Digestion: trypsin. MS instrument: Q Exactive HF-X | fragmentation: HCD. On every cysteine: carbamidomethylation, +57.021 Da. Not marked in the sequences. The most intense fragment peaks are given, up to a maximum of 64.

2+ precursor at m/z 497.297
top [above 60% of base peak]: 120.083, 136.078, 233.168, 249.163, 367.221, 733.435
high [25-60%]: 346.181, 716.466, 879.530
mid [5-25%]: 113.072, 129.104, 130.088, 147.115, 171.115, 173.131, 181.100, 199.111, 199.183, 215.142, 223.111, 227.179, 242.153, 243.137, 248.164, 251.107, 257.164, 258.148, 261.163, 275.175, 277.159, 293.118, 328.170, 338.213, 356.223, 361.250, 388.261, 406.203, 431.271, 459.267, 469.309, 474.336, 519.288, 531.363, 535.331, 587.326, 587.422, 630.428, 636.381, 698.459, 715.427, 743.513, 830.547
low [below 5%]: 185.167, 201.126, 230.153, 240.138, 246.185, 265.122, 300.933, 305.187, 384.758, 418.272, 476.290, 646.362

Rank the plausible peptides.
1. LFPTFIQK - very likely

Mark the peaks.
ion	m/z
y1	147.115
y2	275.175
y3	388.261
y4	535.331
y5	636.381
y6	733.435
y6^2+	367.221
b2	261.163
b4	459.267
y1-18	129.104
y1-17	130.088
y2-18	257.164
y2-17	258.148
y6-18	715.427
a2	233.168
a4	431.271
int. PT-28	171.115
int. PT-18	181.100
int. PT	199.111
int. IQ	242.153
int. FPT-18	328.170
int. FPT	346.181
int. PTFIQ	587.326
Imm-F	120.083
Probably mixed in: IYELLLTK (2+), giving y2 248.164, b2 277.159, y3 361.250, b3 406.203, y4 474.336, b4 519.288, y5 587.422, y6 716.466, y7 879.530